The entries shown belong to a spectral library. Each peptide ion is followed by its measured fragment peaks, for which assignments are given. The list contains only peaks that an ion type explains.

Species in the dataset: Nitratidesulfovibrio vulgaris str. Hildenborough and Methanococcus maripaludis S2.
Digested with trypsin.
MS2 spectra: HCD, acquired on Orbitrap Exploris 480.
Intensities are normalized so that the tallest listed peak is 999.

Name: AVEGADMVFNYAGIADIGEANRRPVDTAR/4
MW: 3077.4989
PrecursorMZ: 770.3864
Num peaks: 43
102.055 79 imm E
120.081 54 imm F
143.118 999 a2
171.113 626 b2
175.120 70 y1
187.073 62 internal EG
244.093 51 internal GAD
247.076 67 internal DM
300.155 75 b3
347.204 223 y3
357.178 87 b4
373.136 138 internal EGAD
375.134 54 internal GADM
485.603 73 y13+++
543.242 68 b6
604.319 45 y17+++
627.998 86 y18+++
674.285 60 b7
682.359 111 y19+++
719.383 53 y13-NH3++
719.883 62 y13-NH3++ isotope
720.373 297 y20+++
727.898 446 y13++
802.424 543 y22+++
802.753 885 y22+++ isotope
820.928 83 y15++
846.107 301 y23+++
846.436 535 y23+++ isotope
884.437 481 y24+++
897.473 64 y17-NH3++
905.988 138 y17++
908.122 141 y25+++
908.455 288 y25+++ isotope
927.124 564 y26+++
932.986 55 y18-NH3++
941.503 262 y18++
970.138 582 y27+++
1023.032 111 y19++
1071.542 50 y20-NH3++
1080.066 164 y20++
1145.082 127 y21-NH3++
1153.590 301 y21++
1203.115 63 y22++
Probability: 99%

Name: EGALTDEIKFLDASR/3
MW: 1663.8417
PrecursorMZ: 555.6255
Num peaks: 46
102.055 102 a1
120.081 116 imm F
157.134 87 internal AL-CO
159.077 30 a2
169.061 92 b2-H2O
175.120 72 y1
185.129 41 internal AL
187.072 108 b2
187.144 41 internal LT-CO
197.129 35 internal LT-H2O
215.140 70 internal LT
217.083 123 internal TD
240.100 33 b3-H2O
242.188 43 internal IK
245.078 101 internal DE
258.110 76 b3
333.190 297 y3
346.126 297 internal TDE
353.182 63 b4-H2O
358.163 27 internal DEI
410.224 29 y7-NH3++
418.737 180 y7++
448.217 330 y4
454.233 128 b5-H2O
459.210 114 internal LTDE
475.279 123 y8++
530.795 128 y9-H2O++
539.802 99 y9++
561.301 316 y5
588.311 32 y10-H2O++
588.804 38 y10-NH3++
597.314 417 y10++
638.832 74 y11-H2O++
647.838 999 y11++
695.375 50 y12-H2O++
698.303 29 b7-H2O
704.380 241 y12++
708.371 813 y6
739.898 88 y13++
768.410 80 y14++
811.394 27 b8-H2O
836.466 515 y7
949.553 127 y8
1078.595 45 y9
1086.554 35 b10-H2O
1193.627 42 y10
Probability: 99%

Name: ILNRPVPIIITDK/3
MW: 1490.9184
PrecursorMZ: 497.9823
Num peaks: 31
129.103 431 y1-H2O
147.113 254 y1
183.150 247 internal PI-CO
199.181 555 a2
211.145 177 internal PI
227.178 186 b2
249.164 148 b4++
262.141 288 y2
297.690 144 b5++
324.229 154 internal PII
345.178 90 y3-H2O
347.226 111 b6++
363.189 635 y3
384.238 75 internal LNR
395.751 358 b7++
400.251 349 y7++
467.275 192 internal NRPV
476.274 491 y4
589.363 680 y5
594.373 117 b5
633.385 800 y11++
665.450 362 a6
689.928 994 y12++
693.444 999 b6
702.441 294 y6
790.494 224 b7
799.498 481 y7
875.589 124 a8
903.587 434 b8
995.615 86 y9
1016.669 109 b9
Probability: 99%